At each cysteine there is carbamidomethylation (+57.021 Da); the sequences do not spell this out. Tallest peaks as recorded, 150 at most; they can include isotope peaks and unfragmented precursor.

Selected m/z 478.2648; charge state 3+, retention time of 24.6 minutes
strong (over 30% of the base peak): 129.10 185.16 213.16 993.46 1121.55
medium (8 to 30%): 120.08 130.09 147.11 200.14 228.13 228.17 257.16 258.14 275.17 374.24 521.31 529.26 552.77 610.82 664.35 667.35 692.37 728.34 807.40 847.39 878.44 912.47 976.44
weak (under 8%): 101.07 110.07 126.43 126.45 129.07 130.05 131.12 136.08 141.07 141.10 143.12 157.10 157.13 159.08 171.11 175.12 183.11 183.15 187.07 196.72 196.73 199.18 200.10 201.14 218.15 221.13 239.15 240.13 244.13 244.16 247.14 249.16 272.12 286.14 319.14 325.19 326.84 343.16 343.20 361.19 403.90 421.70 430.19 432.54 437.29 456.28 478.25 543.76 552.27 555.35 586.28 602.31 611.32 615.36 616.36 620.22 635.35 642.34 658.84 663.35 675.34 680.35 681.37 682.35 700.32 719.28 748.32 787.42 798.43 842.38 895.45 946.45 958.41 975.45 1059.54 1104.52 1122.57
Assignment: VLVKDADGNFVQK
Probability: 0.99
Mods: none
Elemental formula: C64H105N17O20
Theoretical neutral mass: 1431.7722 Da
Backbone bonds with an ion: 12 of 12
Source protein: aspartyl aminopeptidase (SMACR_08078, A0A8S8ZSI8)
Residues: 181-193
Observed mass: 1431.773 Da
Residues whose order the peaks leave open: none
Peaks accounted for: 101.07 -> immonium Q; 120.08 -> immonium F; 129.10 -> y1-H2O; 130.09 -> y1-NH3; 147.11 -> y1; 159.08 -> int(DA-CO); 185.16 -> a2; 187.07 -> int(DA); 200.14 -> int(VQ-CO); 201.14 -> int(VQ-CO) M+1; 213.16 -> b2; 228.13 -> int(VQ); 228.17 -> int(VK); 244.13 -> int(KD); 247.14 -> int(FV); 257.16 -> y2-H2O; 258.14 -> y2-NH3; 275.17 -> y2; 319.14 -> int(GNF); 374.24 -> y3; 430.19 -> int(KDAD); 456.28 -> int(LVKD); 521.31 -> y4; 552.27 -> y10-H2O++; 552.77 -> y10-NH3++; 555.35 -> b5; 602.31 -> y11-NH3++; 610.82 -> y11++; 611.32 -> y11++ M+1; 635.35 -> y5; 658.84 -> y12-NH3++; 667.35 -> y12++; 675.34 -> y6-NH3; 692.37 -> y6; 798.43 -> b8; 807.40 -> y7; 878.44 -> y8; 895.45 -> b9-NH3; 912.47 -> b9; 975.45 -> y9-H2O; 976.44 -> y9-NH3; 993.46 -> y9; 1059.54 -> b10; 1104.52 -> y10-NH3; 1121.55 -> y10

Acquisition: The analysed material came from Sordaria macrospora. Experimental condition: strain: R19027 (wild type); genotype: wild type; genome: PRJNA391581; material: mycelium; time: 7 days; medium: BMM liquid medium; method: trypsin digestion, pH 8. Proteolytic enzyme: trypsin.